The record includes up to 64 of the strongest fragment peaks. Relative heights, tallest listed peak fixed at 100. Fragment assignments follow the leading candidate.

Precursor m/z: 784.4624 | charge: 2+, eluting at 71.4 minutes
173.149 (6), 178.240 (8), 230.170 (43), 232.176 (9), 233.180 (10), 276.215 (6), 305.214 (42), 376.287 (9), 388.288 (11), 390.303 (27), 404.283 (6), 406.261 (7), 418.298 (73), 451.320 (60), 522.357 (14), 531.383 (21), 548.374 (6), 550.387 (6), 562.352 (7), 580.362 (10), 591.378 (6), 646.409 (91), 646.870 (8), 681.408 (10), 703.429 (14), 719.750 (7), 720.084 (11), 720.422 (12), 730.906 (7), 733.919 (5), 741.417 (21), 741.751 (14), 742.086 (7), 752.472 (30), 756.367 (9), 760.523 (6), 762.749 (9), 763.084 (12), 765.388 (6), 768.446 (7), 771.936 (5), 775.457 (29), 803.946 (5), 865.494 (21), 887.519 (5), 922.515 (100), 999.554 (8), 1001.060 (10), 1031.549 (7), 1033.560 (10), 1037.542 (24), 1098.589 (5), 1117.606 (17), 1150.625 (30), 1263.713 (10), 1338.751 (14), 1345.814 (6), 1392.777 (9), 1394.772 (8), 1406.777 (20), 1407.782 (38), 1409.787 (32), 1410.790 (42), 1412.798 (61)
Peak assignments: y1 +K[TMTpro] at 451.320 | y2 +E at 580.362 | y3 +T at 681.408 | y4 +S at 768.446 | y5 +P at 865.494 | y6 +G at 922.515 | y7 +D at 1037.542 | y8 +L at 1150.625 | b1 +[TMTpro]-L at 418.298 | b2 +L at 531.383 | b3 +D at 646.409 | b4 +G at 703.429 | b6 +PS at 887.519 | b8 +TE at 1117.606 | y2-H2O at 562.352 | a1 at 390.303 | precursor-H2O++ at 775.457 | tag ion at 305.214
Best candidate: [TMTpro]-LLDGPSTEK[TMTpro]
Conf.: secure
Formula: C57[13C]14H120N12[15N]4O22; Theoretical neutral mass: 1566.9114 Da; Precursor mass error: -0.7 ppm; Backbone bonds with an ion: 8 of 8; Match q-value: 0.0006; From protein: Transcription elongation factor A protein 1 (TCEA1, P23193); Protein positions: 76-84; Protein's organism: Homo sapiens; Measured neutral mass: 1566.910 Da

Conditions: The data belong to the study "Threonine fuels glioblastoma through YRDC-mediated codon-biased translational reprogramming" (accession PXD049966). Material from Homo sapiens was analysed. Cell pellets lysed in NP-40 buffer with protease and phosphatase inhibitors; 50 µg protein trypsin-digested, TMTpro labelled, fractionated, and analysed on an Orbitrap Fusion Lumos with MS2 acquisition. Proteolytic enzyme: trypsin. Instrument: Orbitrap Fusion Lumos, HCD.